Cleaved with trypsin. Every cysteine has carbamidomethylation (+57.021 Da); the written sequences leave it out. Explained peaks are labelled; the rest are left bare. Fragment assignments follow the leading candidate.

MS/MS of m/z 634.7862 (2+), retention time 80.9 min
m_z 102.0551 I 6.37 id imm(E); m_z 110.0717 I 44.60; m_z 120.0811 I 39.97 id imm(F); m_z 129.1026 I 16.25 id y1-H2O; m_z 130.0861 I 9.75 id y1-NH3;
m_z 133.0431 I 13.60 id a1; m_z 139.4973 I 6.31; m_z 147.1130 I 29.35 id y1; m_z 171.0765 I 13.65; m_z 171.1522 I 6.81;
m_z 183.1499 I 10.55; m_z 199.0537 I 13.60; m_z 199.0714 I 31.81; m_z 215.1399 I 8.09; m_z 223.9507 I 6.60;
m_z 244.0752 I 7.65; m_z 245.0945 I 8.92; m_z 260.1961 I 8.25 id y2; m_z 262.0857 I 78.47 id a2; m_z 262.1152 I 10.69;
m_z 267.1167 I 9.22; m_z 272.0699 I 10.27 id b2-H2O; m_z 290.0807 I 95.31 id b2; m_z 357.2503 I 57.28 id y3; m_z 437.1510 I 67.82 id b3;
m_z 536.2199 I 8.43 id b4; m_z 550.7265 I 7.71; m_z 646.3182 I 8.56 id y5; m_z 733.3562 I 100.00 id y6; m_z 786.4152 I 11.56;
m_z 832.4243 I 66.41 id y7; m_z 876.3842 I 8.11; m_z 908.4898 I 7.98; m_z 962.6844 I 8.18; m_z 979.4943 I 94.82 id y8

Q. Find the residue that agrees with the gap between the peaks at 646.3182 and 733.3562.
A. The spacing comes out at 87.0380. That corresponds to serine (S), residue mass 87.0320.

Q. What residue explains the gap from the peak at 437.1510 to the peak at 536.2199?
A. For a gap of 99.0689, the match is valine (V), with residue mass 99.0684.

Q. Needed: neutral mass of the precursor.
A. 1267.558 Da, found by subtracting 1.00728 from the m/z and multiplying the difference by 2.

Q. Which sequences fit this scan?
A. CEFVSCEPLK 99%

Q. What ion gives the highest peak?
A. The peak at m/z 733.3562 is assigned to y6, which represents the last 6 residues (SCEPLK), charge 1+.

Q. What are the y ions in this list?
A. y1, y2, y3, y5, y6, y7 and y8.